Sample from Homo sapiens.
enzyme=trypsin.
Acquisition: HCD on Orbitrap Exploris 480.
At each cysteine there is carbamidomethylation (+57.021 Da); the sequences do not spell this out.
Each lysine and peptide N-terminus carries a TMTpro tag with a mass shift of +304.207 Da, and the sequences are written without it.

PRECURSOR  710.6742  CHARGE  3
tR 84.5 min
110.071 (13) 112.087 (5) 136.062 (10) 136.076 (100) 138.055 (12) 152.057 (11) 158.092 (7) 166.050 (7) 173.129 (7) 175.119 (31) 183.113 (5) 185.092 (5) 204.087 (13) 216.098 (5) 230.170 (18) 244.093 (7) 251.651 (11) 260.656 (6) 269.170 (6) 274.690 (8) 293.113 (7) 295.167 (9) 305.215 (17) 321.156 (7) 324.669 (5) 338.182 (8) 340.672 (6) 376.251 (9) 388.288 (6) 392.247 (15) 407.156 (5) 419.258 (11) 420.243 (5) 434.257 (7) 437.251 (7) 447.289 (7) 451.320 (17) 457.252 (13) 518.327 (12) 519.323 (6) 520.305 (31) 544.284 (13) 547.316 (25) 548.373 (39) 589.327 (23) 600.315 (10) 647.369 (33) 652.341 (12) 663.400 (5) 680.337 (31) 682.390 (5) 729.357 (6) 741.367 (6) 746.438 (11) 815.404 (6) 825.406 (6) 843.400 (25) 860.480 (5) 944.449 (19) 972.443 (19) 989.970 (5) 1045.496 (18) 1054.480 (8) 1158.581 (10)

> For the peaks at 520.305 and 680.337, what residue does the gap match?
The spacing comes out at 160.032. That corresponds to cysteine (C) with carbamidomethylation, residue mass 160.031.

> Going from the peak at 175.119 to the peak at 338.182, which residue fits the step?
Here the gap is 163.063, a match for tyrosine (Y) with its residue mass of 163.063.

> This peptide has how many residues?
It contains 14 residues.

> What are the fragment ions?
175.119 y1; 338.182 y2; 437.251 y3; 600.315 y4; 729.357 y5; 944.449 y7; 1045.496 y8; 1158.581 y9; 392.247 b1; 520.305 b2; 680.337 b3; 843.400 b4; 972.443 b5; 158.092 y1-17; 321.156 y2-17; 652.341 a3; 815.404 a4; 216.098 TN internal; 244.093 NE internal; 293.113 YE internal; 407.156 NEY internal; 112.087 imm R-17; 136.076 imm Y; 305.215 cleaved tag

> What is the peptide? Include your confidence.
SQCYELTTNEYVYR
Match confidence: confident, 99%

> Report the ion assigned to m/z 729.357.
m/z 729.357, ion y5, the last 5 residues (EYVYR), charge 1+.

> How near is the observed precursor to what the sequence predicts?
The calculated m/z equals 710.6759; accordingly, the error equals -2.5 ppm.